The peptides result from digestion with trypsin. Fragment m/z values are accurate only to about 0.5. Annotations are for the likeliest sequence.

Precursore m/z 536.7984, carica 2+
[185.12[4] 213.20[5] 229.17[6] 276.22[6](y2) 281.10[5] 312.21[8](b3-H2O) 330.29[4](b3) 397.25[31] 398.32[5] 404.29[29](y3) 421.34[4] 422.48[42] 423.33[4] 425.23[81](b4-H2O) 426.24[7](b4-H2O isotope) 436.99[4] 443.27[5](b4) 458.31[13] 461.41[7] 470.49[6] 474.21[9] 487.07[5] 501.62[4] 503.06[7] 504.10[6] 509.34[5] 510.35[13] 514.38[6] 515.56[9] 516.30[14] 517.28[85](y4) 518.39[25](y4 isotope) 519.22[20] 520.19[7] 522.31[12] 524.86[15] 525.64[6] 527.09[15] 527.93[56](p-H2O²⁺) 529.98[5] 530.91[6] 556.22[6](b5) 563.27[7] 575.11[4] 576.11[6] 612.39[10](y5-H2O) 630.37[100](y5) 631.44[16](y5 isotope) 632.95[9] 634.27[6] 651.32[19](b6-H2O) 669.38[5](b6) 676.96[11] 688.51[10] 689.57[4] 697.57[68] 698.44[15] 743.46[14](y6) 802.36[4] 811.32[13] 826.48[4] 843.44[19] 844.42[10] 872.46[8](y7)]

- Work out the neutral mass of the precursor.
  1071.582 Da, i.e. (m/z − 1.00728) × 2.

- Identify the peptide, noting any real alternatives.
  EAEIILQEK, near certain, 99%

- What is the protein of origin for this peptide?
  ubiquitinyl hydrolase 1 (A0A8W8JHW4), residues 464 to 472; the same sequence is also encoded elsewhere (other genes: 3).

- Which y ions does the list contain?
  y2, y3, y4, y5, y6 and y7.